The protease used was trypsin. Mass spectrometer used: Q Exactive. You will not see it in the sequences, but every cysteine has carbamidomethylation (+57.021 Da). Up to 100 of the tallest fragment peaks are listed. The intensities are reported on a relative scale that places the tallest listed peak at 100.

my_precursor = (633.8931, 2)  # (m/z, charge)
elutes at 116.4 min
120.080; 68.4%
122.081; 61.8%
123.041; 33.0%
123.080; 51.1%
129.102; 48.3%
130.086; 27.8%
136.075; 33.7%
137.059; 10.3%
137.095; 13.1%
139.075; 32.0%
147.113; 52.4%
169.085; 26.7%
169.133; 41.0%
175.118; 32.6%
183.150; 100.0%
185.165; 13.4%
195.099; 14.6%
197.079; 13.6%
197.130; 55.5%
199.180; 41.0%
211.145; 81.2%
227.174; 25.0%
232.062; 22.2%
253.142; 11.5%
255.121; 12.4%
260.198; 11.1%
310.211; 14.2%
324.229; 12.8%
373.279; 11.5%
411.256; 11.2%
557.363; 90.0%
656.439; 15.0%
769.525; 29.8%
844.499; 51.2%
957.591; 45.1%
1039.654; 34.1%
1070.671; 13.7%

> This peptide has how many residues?
Residue count: 11.

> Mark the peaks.
147.11 [y1+ +K], 260.20 [y2+ +L], 373.28 [y3+ +L], 557.36 [y5+ +PS], 844.50 [y7+ +TW], 957.59 [y8+ +L], 1070.67 [y9+ +L], 197.13 [b2+ +VP], 310.21 [b3+ +L], 129.10 [y1-H2O+], 130.09 [y1-NH3+], 169.13 [a2+], 324.23 [internal PLL]

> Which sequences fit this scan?
VPLLTWPSLLK, 0.99

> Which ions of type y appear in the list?
y1, y2, y3, y5, y7, y8 and y9.

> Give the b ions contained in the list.
b2 and b3.

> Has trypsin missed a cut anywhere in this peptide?
No missed sites.